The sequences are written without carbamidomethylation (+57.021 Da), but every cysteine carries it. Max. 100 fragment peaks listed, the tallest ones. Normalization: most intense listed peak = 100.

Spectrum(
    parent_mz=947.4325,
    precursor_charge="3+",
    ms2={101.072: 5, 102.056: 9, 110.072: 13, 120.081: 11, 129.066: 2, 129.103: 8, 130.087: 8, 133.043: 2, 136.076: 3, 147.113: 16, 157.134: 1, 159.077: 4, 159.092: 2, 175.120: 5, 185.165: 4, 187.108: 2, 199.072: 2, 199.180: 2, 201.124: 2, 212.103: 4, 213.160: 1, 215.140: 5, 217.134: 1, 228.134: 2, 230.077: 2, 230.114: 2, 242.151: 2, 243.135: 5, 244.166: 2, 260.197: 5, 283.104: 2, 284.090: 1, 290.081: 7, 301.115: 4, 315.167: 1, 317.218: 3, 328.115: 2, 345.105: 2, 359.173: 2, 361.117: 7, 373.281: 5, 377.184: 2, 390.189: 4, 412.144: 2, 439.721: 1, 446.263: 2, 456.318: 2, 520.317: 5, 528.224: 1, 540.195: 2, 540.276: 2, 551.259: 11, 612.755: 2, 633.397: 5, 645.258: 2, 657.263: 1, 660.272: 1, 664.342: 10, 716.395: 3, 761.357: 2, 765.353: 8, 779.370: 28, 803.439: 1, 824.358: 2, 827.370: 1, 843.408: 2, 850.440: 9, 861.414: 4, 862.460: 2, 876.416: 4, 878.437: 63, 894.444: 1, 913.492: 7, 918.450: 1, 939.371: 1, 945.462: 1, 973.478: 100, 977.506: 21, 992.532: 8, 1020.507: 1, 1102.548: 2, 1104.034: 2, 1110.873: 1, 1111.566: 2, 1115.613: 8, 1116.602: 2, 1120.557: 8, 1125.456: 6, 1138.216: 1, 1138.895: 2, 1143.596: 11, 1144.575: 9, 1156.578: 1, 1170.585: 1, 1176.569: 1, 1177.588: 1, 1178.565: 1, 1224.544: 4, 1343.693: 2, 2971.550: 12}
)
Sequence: SAAFNDAFDADVCEALGLPCGNVEGIK (high)
Formula: C121H186N32O43S2; Matched intensity: 38%; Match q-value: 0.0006; Protein match: Flagellar attachment zone protein 1 conserved domain-containing protein (1F7.250, Q586D0); Residues: 1564-1590; Protein's organism: Trypanosoma brucei; Neutral mass: 2839.276 Da; Order taken from the database: S1-A2, N5-F8, D9-D11, V12-L16, G17-L18, P19-C20, G21-V23
Fragment ions: 102.056 imm E; 120.081 imm F; 129.103 y1-H2O; 130.087 y1-NH3; 133.043 imm C(cam); 147.113 y1; 159.077 b2; 212.103 b3-H2O; 230.114 b3; 242.151 ALG internal; 260.197 y2; 301.115 NDA internal; 317.218 y3; 359.173 b4-H2O; 361.117 CEA internal; 377.184 b4; 446.263 y4; 528.224 PCGNV internal; 657.263 PCGNVE internal; 660.272 b7-NH3; 716.395 y7; 824.358 b8; 973.478 y9; 1125.456 b11; 1143.596 y11

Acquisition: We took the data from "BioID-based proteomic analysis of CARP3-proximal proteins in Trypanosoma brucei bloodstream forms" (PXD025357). The origin of the sample is Trypanosoma brucei. Sample conditions: material: cells; time: bloodstream form. The protein sample was treated with trypsin for digestion. For these measurements the instrument was Q Exactive. The peak lists were processed by MaxQuant, which moves fragments of known charge to their 1+ m/z.